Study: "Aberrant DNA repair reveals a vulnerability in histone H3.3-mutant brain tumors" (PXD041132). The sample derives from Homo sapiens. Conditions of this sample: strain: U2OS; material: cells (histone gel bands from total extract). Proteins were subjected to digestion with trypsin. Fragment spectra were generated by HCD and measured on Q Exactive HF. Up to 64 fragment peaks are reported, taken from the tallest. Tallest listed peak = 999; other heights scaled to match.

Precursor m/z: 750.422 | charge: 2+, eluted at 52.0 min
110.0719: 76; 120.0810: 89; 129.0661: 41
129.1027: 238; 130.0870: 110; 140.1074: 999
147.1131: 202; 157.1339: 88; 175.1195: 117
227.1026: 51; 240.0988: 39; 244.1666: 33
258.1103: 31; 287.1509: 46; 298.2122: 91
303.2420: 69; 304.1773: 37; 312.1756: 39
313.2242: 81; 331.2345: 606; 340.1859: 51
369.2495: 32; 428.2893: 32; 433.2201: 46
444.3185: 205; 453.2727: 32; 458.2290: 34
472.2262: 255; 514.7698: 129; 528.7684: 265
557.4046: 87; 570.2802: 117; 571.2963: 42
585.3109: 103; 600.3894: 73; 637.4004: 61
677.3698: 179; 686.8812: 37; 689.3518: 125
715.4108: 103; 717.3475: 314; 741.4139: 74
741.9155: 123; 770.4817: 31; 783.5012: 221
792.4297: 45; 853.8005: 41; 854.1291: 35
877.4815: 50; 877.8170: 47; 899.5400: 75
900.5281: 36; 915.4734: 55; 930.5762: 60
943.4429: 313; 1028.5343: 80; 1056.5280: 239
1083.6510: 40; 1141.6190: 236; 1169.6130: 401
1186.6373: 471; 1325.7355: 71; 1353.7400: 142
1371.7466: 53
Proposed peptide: FREHFPEILK[Propionyl]K (prob. 90%)
Chemical formula: C72H110N18O17
Theoretical neutral mass: 1498.8296 Da
Matched intensity: 64%
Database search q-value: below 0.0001
Source protein: Melanoma-associated antigen B2 (MAGEB2, O15479)
Residues: 145-155
Labelled peaks:
110.0719: 76 imm H; 120.0810: 89 imm F; 129.0661: 41 unknown
129.1027: 238 y1-18; 130.0870: 110 y1-17; 140.1074: 999 unknown
147.1131: 202 y1; 157.1339: 88 unknown; 175.1195: 117 unknown
227.1026: 51 internal PE; 240.0988: 39 unknown; 244.1666: 33 unknown
258.1103: 31 unknown; 287.1509: 46 b2-17; 298.2122: 91 internal LK[Propionyl]
303.2420: 69 unknown; 304.1773: 37 b2; 312.1756: 39 unknown
313.2242: 81 y2-18; 331.2345: 606 y2; 340.1859: 51 internal PEI
369.2495: 32 unknown; 428.2893: 32 unknown; 433.2201: 46 b3
444.3185: 205 y3; 453.2727: 32 internal PEIL; 458.2290: 34 unknown
472.2262: 255 b7^2+; 514.7698: 129 unknown; 528.7684: 265 b8^2+
557.4046: 87 y4; 570.2802: 117 b4; 571.2963: 42 unknown
585.3109: 103 b9^2+; 600.3894: 73 unknown; 637.4004: 61 unknown
677.3698: 179 b10^2+; 686.8812: 37 unknown; 689.3518: 125 a5
715.4108: 103 unknown; 717.3475: 314 b5; 741.4139: 74 p-18^2+
741.9155: 123 p-17^2+; 770.4817: 31 unknown; 783.5012: 221 y6
792.4297: 45 unknown; 853.8005: 41 unknown; 854.1291: 35 unknown
877.4815: 50 unknown; 877.8170: 47 unknown; 899.5400: 75 unknown
900.5281: 36 unknown; 915.4734: 55 unknown; 930.5762: 60 y7
943.4429: 313 b7; 1028.5343: 80 a8; 1056.5280: 239 b8
1083.6510: 40 unknown; 1141.6190: 236 a9; 1169.6130: 401 b9
1186.6373: 471 unknown; 1325.7355: 71 a10; 1353.7400: 142 b10
1371.7466: 53 unknown